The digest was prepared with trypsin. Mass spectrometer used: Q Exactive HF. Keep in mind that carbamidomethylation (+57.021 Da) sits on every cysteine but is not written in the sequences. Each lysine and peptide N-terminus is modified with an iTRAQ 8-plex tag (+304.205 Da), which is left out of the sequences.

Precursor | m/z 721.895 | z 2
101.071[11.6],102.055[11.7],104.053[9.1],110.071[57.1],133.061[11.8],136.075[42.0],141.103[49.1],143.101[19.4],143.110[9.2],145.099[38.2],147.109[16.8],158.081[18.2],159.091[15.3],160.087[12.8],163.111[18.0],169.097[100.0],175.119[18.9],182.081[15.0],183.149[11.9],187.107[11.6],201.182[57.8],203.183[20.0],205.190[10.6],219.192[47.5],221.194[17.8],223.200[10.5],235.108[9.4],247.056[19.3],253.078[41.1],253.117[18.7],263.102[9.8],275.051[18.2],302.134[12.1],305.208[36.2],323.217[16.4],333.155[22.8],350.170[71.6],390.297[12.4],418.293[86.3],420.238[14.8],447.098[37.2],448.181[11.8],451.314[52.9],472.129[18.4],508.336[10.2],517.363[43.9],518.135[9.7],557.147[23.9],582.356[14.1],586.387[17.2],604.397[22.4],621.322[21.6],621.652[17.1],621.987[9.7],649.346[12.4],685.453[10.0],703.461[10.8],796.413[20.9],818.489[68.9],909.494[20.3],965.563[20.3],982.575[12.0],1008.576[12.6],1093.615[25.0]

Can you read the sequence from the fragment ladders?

The precursor ion at m/z 721.895 carries charge 2+, so its neutral mass is 1441.775 Da.

y series read C-terminus first; origin at water plus a proton (19.018):
y1 182.081: +163.063 = Y
y2 253.117: +71.036 = A
y3 350.170: +97.053 = P
From the end of the y ladder to the whole peptide (MH+): 1092.61 = a stretch of undetermined residues

Beginning at a proton (1.007), read the b ions from the N-terminus:
b1 418.293: +417.286 = L/I with the terminal +304.21
b2 517.363: +99.070 = V
b3 604.397: +87.034 = S
b4 703.461: +99.064 = V
b5 818.489: +115.028 = D
b6 965.563: +147.074 = F
b7 1093.615: +128.052 = Q
Step from the last b ion to MH+ less water: 331.16 = a stretch of undetermined residues

IVSVDFQPAY matches; calculated mass 1441.776 Da. These steps cannot tell L from I.

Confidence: secure, 99%
Annotation:
* 101.071 = Q immonium
* 136.075 = Y immonium
* 182.081 = y1
* 235.108 = y2-H2O
* 253.117 = y2
* 302.134 = SVD internal
* 350.170 = y3
* 390.297 = a1
* 418.293 = b1
* 517.363 = b2
* 586.387 = b3-H2O
* 604.397 = b3
* 685.453 = b4-H2O
* 703.461 = b4
* 818.489 = b5
* 965.563 = b6
* 1093.615 = b7